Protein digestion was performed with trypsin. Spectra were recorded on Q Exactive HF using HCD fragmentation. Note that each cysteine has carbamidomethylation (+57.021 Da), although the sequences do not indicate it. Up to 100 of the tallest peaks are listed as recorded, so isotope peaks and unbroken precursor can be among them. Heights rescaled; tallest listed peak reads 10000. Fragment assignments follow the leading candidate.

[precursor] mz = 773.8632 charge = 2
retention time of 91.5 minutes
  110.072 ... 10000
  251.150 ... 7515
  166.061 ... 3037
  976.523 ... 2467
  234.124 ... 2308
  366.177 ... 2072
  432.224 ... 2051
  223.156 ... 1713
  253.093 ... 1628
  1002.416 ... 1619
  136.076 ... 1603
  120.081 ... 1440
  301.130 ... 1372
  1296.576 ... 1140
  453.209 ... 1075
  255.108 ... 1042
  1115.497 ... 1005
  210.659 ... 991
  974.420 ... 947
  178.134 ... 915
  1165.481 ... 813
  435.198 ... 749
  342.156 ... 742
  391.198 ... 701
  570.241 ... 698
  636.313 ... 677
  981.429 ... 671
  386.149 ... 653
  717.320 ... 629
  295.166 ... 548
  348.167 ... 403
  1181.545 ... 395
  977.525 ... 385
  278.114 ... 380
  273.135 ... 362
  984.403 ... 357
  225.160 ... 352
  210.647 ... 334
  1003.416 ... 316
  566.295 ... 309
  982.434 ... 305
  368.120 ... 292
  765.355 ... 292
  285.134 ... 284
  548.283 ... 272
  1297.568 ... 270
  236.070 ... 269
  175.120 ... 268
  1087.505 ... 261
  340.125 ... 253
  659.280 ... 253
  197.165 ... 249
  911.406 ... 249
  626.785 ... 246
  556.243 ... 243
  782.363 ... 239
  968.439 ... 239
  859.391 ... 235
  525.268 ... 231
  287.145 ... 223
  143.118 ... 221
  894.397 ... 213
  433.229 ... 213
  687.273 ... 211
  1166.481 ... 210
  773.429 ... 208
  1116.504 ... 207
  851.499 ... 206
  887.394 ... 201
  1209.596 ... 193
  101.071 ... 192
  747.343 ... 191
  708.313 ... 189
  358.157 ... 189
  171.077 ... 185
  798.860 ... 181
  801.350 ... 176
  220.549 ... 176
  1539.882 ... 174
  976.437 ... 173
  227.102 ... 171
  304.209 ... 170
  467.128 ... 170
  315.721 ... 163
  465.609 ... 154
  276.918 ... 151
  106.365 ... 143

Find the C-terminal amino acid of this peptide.
Leucine or isoleucine (L/I).

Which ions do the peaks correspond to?
m/z 110.072: immonium H
m/z 251.150: b2
m/z 366.177: b3
m/z 432.224: y3
m/z 223.156: a2
m/z 253.093: internal HD
m/z 136.076: immonium Y
m/z 120.081: immonium F
m/z 301.130: internal HY
m/z 1296.576: y11
m/z 453.209: b4
m/z 1115.497: b10
m/z 435.198: b4-H2O
m/z 342.156: internal GFH
m/z 636.313: y5
m/z 981.429: y8
m/z 717.320: y12²⁺
m/z 295.166: y2
m/z 348.167: b3-H2O
m/z 1181.545: y10
m/z 273.135: internal HY-CO
m/z 566.295: b5
m/z 982.434: y8 M+1
m/z 765.355: y6
m/z 285.134: internal FH
m/z 548.283: b5-H2O
m/z 1087.505: a10
m/z 340.125: internal HDS
m/z 911.406: b8
m/z 626.785: b11²⁺
m/z 782.363: b7
m/z 968.439: b9
m/z 894.397: y7
m/z 433.229: y3 M+1
m/z 1116.504: b10 M+1
m/z 747.343: y6-H2O
m/z 708.313: b12²⁺

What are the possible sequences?
* LHDSISEEGFHYL (confidence 0.99)